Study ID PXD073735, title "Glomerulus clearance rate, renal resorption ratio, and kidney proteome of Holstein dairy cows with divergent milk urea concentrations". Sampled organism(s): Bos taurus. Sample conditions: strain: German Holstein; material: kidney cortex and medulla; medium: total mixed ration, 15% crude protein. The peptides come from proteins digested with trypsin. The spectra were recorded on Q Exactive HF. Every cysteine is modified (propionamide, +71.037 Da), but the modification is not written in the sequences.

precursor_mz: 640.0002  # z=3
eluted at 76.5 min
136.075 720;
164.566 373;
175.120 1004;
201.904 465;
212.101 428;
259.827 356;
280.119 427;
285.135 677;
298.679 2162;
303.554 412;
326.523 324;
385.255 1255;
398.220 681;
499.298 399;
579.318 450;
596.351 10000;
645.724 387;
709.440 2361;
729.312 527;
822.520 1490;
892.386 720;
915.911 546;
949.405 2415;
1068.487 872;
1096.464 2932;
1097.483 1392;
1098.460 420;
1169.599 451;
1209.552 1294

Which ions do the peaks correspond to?
175.120 [y1 +R], 385.255 [y3 +PL], 499.298 [y4 +N], 596.351 [y5 +P], 298.679 [y5^2+], 709.440 [y6 +L], 822.520 [y7 +L], 285.135 [b2 +FH], 398.220 [b3 +I], 729.312 [b6 +SED], 892.386 [b7 +Y], 949.405 [b8 +G], 1096.464 [b9 +F], 1209.552 [b10 +L], 579.318 [y5-NH3], 212.101 [PN internal], 136.075 [imm. Y]

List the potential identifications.
FHISEDYGFLLPNPLR (99%)

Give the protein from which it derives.
Indoleamine 2,3-dioxygenase 2 (IDO2, E1BPE1), residues 19 to 34.

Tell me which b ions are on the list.
b2, b3, b6, b7, b8, b9 and b10.

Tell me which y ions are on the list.
y1, y3, y4, y5, y6 and y7.